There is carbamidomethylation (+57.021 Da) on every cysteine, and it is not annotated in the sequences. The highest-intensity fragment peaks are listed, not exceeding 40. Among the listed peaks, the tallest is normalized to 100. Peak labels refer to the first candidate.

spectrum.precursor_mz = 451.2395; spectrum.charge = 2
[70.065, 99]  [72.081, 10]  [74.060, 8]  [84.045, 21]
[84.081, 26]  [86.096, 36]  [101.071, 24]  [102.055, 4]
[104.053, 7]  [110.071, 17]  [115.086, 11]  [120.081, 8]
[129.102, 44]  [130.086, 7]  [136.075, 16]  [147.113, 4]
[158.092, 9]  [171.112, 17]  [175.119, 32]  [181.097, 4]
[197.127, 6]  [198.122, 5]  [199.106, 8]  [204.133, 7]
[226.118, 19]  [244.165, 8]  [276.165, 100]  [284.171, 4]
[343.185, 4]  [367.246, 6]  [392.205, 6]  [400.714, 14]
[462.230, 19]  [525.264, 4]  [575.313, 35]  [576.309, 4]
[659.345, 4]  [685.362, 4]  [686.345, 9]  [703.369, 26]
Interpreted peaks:
* 175.119 = y1+
* 276.165 = y2+
* 462.230 = y4+
* 575.313 = y5+
* 703.369 = y6+
* 400.714 = y7++
* 199.106 = b2+
* 158.092 = y1-NH3+
* 685.362 = y6-H2O+
* 686.345 = y6-NH3+
* 343.185 = y6-H2O++
* 392.205 = y7-NH3++
* 181.097 = b2-H2O+
* 74.060 = a1+
* 171.112 = a2+
* 198.122 = internal PQ-CO
* 226.118 = internal PQ
* 525.264 = internal PQLAD
* 70.065 = imm(P)
* 84.045 = imm(Q-NH3)
* 86.096 = imm(L/I)
* 101.071 = imm(Q)
Top candidate: TPQLADTR
Match confidence: 0.99
Runners-up: nothing close
Molecular formula: C37H64N12O14
Calculated mass: 900.4665 Da
Mass error: -2.3 ppm
Residues whose order the peaks leave open: A5-D6

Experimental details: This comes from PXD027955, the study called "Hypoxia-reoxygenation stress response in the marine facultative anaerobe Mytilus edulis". The sample derives from Mytilus edulis. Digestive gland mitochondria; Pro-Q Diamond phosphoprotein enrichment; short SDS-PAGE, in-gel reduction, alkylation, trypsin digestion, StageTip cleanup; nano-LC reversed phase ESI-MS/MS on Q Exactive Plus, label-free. Experimental condition: material: digestive gland mitochondria; extract: phosphoprotein enrichment; treatment: hypoxia-reoxygenation (10 min anoxia, 15 min reoxygenation). The protein sample was treated with trypsin for digestion.